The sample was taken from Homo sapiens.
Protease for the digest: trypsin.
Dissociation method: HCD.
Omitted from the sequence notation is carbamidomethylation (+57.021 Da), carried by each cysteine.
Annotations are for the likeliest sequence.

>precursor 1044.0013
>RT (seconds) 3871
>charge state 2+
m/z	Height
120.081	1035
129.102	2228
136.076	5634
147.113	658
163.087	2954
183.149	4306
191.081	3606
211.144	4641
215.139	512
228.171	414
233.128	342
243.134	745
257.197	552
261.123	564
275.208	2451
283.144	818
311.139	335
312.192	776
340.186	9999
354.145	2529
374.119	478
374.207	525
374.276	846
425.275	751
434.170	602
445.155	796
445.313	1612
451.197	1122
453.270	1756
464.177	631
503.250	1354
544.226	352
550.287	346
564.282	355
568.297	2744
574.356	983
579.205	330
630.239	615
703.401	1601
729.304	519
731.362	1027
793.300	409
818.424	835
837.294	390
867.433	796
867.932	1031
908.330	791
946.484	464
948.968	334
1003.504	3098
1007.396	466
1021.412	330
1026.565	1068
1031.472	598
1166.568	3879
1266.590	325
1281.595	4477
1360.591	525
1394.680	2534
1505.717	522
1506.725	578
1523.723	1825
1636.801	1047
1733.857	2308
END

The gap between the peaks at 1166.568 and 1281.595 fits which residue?
Peak-to-peak difference 115.027; matches aspartate (D), residue mass 115.027.

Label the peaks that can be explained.
120.08 [immonium F]; 129.10 [y1-H2O]; 136.08 [immonium Y]; 147.11 [y1]; 163.09 [a1]; 183.15 [internal-PL-CO]; 191.08 [b1]; 211.14 [internal-PL]; 215.14 [internal-LE-CO]; 228.17 [internal-VK]; 233.13 [internal-YP-CO]; 243.13 [internal-LE]; 257.20 [y2-H2O]; 261.12 [internal-YP]; 275.21 [y2]; 340.19 [internal-PLE]; 354.15 [b2]; 374.12 [internal-DEE]; 374.21 [internal-YPL]; 374.28 [y3]; 445.16 [internal-DEEA]; 445.31 [y4]; 451.20 [b3]; 453.27 [internal-PLEI]; 464.18 [internal-DYGQ]; 503.25 [internal-YPLE]; 564.28 [b4]; 568.30 [internal-PLEID]; 574.36 [y5]; 703.40 [y6]; 731.36 [internal-PLEIDY]; 818.42 [y7]; 867.43 [y15^2]; 867.93 [y15^2 isotope]; 946.48 [y8]; 948.97 [y16^2]; 1003.50 [y9]; 1166.57 [y10]; 1281.60 [y11]; 1394.68 [y12]; 1505.72 [y13-H2O]; 1506.73 [y13-H2O isotope]; 1523.72 [y13]; 1636.80 [y14]; 1733.86 [y15]

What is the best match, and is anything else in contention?
[+43.0058]-FYPLEIDYGQDEEAVKK (confidence 99%)